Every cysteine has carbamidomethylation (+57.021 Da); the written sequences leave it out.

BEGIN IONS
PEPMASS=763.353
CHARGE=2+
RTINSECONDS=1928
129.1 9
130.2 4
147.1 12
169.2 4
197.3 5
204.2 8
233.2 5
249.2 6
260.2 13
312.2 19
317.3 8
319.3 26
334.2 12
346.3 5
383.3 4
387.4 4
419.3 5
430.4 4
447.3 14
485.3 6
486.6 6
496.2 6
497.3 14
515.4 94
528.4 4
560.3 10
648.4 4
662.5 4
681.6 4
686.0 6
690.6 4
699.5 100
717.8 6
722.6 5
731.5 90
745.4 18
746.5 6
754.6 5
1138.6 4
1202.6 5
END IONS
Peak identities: 129.1 is y1-H2O | 147.1 is y1 | 233.2 is a2 | 260.2 is y2 | 515.4 is b4-NH3 | 560.3 is b10-H2O++ | 662.5 is y6-H2O | 754.6 is prec-H2O++
Assignment: M[+15.9949]IDRDQAGSM[+15.9949]ELK
Certainty: 90%
Monoisotopic mass: 1524.6912 Da | Explained intensity: 27% | Backbone bonds with an ion: 2 of 12 | Precursor neutral mass: 1524.691 Da | Residues whose order the peaks leave open: M1-E11

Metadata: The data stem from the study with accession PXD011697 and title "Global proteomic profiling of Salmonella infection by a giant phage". Sample details: organism: Salmonella enterica serovar Typhimurium; material: cells; medium: M9CA medium with glucose. Cleaved with trypsin. Source instrument: Orbitrap Fusion Lumos. Low-resolution MS/MS; allow 0.5 m/z on fragment masses.